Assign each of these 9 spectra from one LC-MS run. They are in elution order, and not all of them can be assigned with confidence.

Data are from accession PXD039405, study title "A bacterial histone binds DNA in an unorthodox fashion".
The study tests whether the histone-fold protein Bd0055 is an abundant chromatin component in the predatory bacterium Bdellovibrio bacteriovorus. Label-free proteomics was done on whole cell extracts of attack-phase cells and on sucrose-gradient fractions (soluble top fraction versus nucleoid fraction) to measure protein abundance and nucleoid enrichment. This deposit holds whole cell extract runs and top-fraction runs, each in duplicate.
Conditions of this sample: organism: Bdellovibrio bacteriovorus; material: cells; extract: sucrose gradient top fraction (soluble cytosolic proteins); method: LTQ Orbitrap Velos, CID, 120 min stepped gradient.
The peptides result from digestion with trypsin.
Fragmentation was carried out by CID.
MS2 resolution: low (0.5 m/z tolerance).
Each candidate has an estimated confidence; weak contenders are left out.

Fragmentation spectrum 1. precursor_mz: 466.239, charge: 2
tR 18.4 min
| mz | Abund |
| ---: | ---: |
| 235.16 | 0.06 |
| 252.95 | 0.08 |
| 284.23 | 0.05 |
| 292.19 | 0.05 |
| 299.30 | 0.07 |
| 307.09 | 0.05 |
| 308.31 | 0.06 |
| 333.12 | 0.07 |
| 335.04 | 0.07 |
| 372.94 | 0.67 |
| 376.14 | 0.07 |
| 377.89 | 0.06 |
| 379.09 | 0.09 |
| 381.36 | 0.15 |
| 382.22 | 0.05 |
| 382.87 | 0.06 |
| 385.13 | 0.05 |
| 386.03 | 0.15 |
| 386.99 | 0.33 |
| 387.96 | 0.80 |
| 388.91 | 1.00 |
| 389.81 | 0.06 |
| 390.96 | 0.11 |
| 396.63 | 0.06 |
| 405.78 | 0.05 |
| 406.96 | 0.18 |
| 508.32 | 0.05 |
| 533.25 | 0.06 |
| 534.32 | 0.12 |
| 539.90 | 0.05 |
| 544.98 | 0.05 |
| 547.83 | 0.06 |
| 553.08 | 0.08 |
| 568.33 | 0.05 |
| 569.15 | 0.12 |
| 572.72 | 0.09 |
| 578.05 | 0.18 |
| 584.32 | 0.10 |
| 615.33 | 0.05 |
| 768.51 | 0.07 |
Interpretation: none found

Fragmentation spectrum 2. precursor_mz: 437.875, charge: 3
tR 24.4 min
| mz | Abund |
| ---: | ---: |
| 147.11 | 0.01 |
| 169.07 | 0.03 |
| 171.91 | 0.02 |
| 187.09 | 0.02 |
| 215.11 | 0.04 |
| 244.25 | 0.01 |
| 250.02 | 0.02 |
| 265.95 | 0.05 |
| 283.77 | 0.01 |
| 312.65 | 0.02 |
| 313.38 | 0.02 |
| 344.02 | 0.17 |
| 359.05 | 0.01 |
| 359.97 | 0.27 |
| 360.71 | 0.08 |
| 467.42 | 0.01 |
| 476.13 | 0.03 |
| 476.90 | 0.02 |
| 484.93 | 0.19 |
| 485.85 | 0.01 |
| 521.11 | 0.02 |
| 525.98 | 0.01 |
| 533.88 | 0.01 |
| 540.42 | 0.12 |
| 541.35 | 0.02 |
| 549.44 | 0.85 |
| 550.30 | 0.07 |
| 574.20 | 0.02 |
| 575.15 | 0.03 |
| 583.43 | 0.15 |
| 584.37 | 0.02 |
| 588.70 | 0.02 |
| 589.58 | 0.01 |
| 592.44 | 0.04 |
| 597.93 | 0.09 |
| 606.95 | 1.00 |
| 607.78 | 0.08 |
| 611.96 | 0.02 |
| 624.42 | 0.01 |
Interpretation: VDEGRPHC(+57.02)VDK
Estimated confidence: near certain, 98%
Peak labels: 606.95 = y10^2; 549.44 = y9^2; 484.93 = y8^2; 344.02 = b3; 583.43 = b10^2; 540.42 = y9-H2O^2; 597.93 = y10-H2O^2; 215.11 = b2; 574.20 = b10-H2O^2; 187.09 = a2; 521.11 = y4

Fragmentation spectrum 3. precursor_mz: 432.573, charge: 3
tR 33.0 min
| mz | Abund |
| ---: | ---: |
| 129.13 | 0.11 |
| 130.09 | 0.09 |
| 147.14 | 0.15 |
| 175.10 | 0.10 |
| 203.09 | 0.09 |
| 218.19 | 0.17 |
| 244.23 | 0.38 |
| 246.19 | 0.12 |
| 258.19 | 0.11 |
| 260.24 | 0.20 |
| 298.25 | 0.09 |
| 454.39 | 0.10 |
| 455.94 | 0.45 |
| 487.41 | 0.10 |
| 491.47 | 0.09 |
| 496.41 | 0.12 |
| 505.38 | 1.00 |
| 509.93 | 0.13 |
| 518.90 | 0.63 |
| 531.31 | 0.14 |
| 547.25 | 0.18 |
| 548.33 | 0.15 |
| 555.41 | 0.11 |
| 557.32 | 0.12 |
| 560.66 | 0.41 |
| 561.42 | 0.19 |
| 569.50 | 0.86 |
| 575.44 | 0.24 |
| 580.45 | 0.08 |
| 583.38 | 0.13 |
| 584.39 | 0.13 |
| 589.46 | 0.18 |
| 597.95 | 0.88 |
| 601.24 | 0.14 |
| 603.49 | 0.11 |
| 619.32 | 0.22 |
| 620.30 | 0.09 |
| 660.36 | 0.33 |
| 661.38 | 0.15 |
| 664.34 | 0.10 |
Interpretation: TGQVLHRDELK
Estimated confidence: near certain, 98%
Peak labels: 505.38 = y8^2; 597.95 = y10^2; 569.50 = y9^2; 518.90 = b9^2; 455.94 = y7^2; 660.36 = y5; 575.44 = b10^2; 260.24 = y2; 661.38 = y5 iso1; 147.14 = y1; 129.13 = y1-H2O; 454.39 = b8^2

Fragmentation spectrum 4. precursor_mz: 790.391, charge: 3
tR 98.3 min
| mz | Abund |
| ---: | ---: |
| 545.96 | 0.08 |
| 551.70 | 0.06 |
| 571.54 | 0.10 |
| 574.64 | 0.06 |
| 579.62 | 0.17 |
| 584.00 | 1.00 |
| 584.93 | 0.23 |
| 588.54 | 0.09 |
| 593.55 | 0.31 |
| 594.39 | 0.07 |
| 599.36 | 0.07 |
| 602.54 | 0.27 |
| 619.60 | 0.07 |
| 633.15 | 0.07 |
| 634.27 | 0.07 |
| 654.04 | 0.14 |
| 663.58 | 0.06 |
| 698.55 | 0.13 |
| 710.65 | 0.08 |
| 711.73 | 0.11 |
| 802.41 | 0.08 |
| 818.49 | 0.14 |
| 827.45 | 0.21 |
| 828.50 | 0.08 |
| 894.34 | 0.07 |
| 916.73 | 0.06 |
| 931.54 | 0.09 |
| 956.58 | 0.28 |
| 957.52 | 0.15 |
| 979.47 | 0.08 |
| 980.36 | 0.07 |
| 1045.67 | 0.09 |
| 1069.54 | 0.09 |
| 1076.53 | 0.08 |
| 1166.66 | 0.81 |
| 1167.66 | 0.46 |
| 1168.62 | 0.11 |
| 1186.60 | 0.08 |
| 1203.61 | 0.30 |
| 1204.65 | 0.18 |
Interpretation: unassigned

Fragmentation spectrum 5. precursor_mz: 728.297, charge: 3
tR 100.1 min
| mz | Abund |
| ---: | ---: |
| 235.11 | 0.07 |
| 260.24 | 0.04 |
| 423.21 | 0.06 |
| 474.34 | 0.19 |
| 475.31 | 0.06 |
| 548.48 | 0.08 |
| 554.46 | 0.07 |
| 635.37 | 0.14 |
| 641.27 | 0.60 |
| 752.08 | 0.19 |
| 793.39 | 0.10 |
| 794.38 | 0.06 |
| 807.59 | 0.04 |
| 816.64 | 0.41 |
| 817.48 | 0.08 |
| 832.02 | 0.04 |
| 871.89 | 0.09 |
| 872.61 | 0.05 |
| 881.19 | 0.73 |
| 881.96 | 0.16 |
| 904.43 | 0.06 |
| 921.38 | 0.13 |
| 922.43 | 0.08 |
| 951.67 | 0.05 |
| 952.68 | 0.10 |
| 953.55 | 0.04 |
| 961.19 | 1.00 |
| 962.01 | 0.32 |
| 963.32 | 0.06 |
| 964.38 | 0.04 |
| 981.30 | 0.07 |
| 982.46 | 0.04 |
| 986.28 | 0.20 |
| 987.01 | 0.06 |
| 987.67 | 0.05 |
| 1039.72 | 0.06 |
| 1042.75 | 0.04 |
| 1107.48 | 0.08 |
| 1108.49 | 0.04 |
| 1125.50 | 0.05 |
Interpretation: DFC(+57.02)EEEYDFSNSREDIK
Estimated confidence: very likely, 95%
Peak labels: 961.19 = y15^2; 881.19 = y14^2; 641.27 = y15^3; 816.64 = y13^2; 752.08 = y12^2; 635.37 = y15-H2O^3 or y15-NH3^3; 871.89 = y14-H2O^2; 548.48 = y9^2; 235.11 = a2; 423.21 = b3; 260.24 = y2

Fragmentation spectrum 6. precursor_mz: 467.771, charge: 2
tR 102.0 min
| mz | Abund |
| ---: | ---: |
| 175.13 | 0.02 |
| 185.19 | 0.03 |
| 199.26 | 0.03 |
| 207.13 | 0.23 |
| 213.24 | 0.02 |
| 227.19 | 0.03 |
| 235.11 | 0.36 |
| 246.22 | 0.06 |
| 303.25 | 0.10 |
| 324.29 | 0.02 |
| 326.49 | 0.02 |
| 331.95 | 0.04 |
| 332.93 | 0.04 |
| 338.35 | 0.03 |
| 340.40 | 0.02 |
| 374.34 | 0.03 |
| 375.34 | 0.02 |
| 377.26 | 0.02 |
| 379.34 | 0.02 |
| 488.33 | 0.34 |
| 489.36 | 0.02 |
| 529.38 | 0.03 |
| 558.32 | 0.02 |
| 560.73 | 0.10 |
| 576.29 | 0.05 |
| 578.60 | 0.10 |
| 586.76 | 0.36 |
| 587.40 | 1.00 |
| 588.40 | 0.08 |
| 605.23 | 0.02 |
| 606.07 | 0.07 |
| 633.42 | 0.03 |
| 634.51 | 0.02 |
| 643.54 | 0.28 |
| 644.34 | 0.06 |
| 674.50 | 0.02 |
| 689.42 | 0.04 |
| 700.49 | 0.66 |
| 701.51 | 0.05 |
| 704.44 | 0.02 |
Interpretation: SFIVELAR
Estimated confidence: very likely, 90%
Peak labels: 587.40 = y5; 700.49 = y6; 235.11 = b2; 488.33 = y4; 207.13 = a2; 588.40 = y5 iso1; 246.22 = y2; 701.51 = y6 iso1; 576.29 = b5; 689.42 = b6; 558.32 = b5-H2O; 489.36 = y4 iso1; 175.13 = y1

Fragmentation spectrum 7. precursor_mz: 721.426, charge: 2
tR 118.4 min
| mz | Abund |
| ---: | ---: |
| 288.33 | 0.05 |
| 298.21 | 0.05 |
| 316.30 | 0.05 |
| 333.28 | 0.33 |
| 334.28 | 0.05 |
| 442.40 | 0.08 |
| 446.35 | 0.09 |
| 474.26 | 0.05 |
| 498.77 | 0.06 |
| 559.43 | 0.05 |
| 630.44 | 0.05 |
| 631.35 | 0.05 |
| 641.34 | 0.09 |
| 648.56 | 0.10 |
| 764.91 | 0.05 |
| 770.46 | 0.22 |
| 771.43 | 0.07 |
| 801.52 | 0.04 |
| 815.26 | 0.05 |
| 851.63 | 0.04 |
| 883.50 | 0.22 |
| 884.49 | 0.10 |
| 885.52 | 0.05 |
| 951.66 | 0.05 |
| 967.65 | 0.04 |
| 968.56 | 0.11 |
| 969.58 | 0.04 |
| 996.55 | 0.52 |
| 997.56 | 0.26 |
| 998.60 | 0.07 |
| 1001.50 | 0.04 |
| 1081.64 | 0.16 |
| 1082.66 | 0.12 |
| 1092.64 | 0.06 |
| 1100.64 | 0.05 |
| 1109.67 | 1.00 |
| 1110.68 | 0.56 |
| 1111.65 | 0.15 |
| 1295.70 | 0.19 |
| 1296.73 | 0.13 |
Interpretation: NRAGIKNVDTLLK
Estimated confidence: long shot, 25%
Other candidates: something else [likely, 75%]
Peak labels: 1295.70 = b12; 1296.73 = b12 iso1; 968.56 = b9; 648.56 = b12^2; 1100.64 = y10; 474.26 = y4; 951.66 = b9-NH3; 969.58 = b9 iso1

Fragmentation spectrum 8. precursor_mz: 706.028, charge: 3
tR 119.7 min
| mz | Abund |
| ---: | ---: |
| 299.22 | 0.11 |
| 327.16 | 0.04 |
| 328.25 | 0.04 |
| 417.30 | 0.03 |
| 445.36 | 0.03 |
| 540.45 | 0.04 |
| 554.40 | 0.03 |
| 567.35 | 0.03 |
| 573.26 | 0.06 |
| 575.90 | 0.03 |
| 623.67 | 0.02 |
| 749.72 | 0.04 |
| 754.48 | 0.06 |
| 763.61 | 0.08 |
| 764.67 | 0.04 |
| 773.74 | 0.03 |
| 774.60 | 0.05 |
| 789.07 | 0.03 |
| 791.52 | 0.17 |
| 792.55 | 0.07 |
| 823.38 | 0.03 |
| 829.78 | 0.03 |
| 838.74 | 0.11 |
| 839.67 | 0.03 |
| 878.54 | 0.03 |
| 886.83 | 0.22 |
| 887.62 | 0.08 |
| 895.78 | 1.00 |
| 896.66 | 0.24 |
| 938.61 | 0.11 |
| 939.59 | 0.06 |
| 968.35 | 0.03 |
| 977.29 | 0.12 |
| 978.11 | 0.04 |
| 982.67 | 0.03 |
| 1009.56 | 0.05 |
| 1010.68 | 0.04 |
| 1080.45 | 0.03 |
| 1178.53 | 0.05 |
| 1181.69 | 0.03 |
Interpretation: no confident match

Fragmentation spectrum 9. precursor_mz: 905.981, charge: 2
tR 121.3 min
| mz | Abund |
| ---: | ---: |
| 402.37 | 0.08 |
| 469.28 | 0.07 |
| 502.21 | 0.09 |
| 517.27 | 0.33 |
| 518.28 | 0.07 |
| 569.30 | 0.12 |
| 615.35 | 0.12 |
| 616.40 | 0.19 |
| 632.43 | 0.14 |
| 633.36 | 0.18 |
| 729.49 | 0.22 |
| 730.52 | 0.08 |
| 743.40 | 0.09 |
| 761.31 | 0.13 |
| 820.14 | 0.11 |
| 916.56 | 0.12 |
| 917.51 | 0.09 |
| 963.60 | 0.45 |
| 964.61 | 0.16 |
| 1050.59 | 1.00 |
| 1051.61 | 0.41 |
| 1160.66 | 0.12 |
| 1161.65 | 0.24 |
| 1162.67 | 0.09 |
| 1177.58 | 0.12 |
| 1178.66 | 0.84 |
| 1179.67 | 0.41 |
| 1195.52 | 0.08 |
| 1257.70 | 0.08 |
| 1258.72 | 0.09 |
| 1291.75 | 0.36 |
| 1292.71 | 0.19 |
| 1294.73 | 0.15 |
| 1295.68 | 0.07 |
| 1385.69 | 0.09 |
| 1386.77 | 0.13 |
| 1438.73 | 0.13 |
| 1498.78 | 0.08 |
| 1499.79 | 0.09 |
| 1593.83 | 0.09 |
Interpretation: unidentified